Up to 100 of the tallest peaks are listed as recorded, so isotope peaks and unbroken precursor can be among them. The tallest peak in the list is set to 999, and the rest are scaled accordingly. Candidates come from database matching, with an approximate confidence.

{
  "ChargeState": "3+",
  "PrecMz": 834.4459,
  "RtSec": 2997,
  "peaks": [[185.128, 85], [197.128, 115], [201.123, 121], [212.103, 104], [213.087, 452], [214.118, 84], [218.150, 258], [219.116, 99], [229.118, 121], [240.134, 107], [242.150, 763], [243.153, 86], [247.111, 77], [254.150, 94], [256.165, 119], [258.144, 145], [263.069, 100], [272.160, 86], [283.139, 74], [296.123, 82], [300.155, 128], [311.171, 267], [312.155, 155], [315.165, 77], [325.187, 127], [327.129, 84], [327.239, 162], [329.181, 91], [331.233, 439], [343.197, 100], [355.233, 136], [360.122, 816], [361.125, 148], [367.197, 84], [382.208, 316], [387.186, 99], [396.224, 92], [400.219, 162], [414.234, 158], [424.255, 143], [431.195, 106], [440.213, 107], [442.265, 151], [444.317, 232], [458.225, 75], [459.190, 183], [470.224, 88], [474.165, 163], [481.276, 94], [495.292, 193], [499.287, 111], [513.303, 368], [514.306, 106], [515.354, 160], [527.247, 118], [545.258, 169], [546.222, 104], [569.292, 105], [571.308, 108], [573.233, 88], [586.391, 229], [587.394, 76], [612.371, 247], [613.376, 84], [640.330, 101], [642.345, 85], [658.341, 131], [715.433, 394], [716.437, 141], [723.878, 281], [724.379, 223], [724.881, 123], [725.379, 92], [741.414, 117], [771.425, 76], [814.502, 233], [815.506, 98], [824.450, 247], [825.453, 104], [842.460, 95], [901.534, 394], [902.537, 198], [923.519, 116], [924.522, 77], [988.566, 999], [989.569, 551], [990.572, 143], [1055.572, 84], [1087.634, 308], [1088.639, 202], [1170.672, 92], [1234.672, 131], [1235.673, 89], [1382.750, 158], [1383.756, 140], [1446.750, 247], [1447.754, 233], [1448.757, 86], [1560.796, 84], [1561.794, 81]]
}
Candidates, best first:
- VAALSAVETVNPDM[Oxidation]VSSVEAAILAK: confident, 99%
Modified residues: oxidation on M14 | Theoretical neutral mass: 2500.3095 Da | Mass error: +2.6 ppm | Matched intensity: 83% | Backbone bonds with an ion: 20 of 24 | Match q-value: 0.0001 | From protein: Phosphate butyryltransferase (ptb2, B5YA15) | Protein positions: 174-198 | Protein's organism: Coprothermobacter proteolyticus | Observed mass: 2500.316 Da
Fragment annotation:
185.128	internal AL
201.123	y2-NH3
212.103	internal NP
213.087	internal PD
214.118	internal VN
218.150	y2
219.116	internal M[Oxidation]V-CO
229.118	internal VE
240.134	internal SAV-H2O
242.150	b3
243.153	b3 isotope
247.111	internal M[Oxidation]V
254.150	internal ALS-H2O
256.165	internal AAL
258.144	internal SAV
263.069	internal DM[Oxidation]
272.160	internal ALS
300.155	internal AVE
311.171	internal VNP
315.165	internal TVN
327.129	internal NPD
327.239	a4
331.233	y3
343.197	internal AALS
355.233	b4
360.122	internal PDM[Oxidation]
361.125	internal PDM[Oxidation] isotope
387.186	internal SAVE
424.255	b5-H2O
442.265	b5
444.317	y4
459.190	internal PDM[Oxidation]V
474.165	internal NPDM[Oxidation]
495.292	b6-H2O
513.303	b6
514.306	b6 isotope
515.354	y5
546.222	internal PDM[Oxidation]VS
586.391	y6
587.394	y6 isotope
612.371	b7
613.376	b7 isotope
715.433	y7
716.437	y7 isotope
723.878	y14++
724.379	y14++ isotope
724.881	y14++ 2nd isotope
725.379	y14++ 3rd isotope
741.414	b8
814.502	y8
815.506	y8 isotope
824.450	b9-H2O
825.453	b9-H2O isotope
842.460	b9
901.534	y9
902.537	y9 isotope
923.519	b10-H2O
924.522	b10-H2O isotope
988.566	y10
989.569	y10 isotope
990.572	y10 2nd isotope
1055.572	b11
1087.634	y11
1088.639	y11 isotope
1170.672	y12-CH4SO
1234.672	y12
1235.673	y12 isotope
1382.750	y14-CH4SO
1383.756	y14-CH4SO isotope
1446.750	y14
1447.754	y14 isotope
1448.757	y14 2nd isotope
1560.796	y15
1561.794	y15 isotope

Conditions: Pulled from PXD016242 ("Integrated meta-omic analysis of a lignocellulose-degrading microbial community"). Conditions of this sample: organism: SEM1b microbial consortium (Ruminiclostridium thermocellum, Coprothermobacter proteolyticus, Methanothermobacter thermautotrophicus and others); material: cells from culture; medium: spruce cellulose medium; time: 13 h. Protease: trypsin. MS instrument: Q Exactive | fragmentation: HCD.